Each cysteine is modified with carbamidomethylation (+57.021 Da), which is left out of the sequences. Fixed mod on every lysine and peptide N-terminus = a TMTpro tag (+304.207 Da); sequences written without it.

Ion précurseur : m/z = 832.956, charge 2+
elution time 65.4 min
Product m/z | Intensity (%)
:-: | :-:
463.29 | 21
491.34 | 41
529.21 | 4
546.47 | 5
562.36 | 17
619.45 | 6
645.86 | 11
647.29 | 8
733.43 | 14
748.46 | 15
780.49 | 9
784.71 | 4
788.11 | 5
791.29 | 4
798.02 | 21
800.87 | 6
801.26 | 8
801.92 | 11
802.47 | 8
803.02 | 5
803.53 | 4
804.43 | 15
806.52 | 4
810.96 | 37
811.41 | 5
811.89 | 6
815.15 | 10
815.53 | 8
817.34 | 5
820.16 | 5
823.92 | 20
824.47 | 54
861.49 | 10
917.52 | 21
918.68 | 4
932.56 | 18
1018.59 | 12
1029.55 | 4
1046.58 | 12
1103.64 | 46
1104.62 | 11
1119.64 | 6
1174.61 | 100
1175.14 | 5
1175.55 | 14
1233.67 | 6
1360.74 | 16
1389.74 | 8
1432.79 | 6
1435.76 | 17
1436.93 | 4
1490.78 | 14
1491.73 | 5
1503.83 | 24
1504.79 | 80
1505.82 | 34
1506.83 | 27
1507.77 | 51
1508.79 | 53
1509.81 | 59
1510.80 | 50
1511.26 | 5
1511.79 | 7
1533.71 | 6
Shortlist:
* WAGNALTTNGVTR, 0.99
PTMs: only the fixed ones
Monoisotopic mass: 1663.8967 Da
Explained intensity: 39%
Cleavages seen: 11 of 12
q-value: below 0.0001
Precursor neutral mass: 1663.897 Da
Stretches of unproven order: G10-V11
Fragment matches:
ion	m/z
a1	463.29
b1	491.34
y5-NH3	529.21
y5	546.47
b2	562.36
b3	619.45
y6	647.29
b4	733.43
y7	748.46
b5	804.43
precursor-H2O²⁺	823.92
y8	861.49
b6	917.52
b6+i	918.68
y9	932.56
b7	1018.59
y10-NH3	1029.55
y10	1046.58
y11	1103.64
y11+i	1104.62
b8	1119.64
y12	1174.61
b9	1233.67
b11	1389.74
b12	1490.78
b12+i	1491.73

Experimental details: Species of origin: Streptomyces formicae. Sample conditions: material: whole-cell biomass; medium: SFM agar; time: 5 days growth. Digest: trypsin. MS/MS on Orbitrap Eclipse, fragmentation by CID. Fragments were measured at unit resolution, so match them within 0.5 m/z.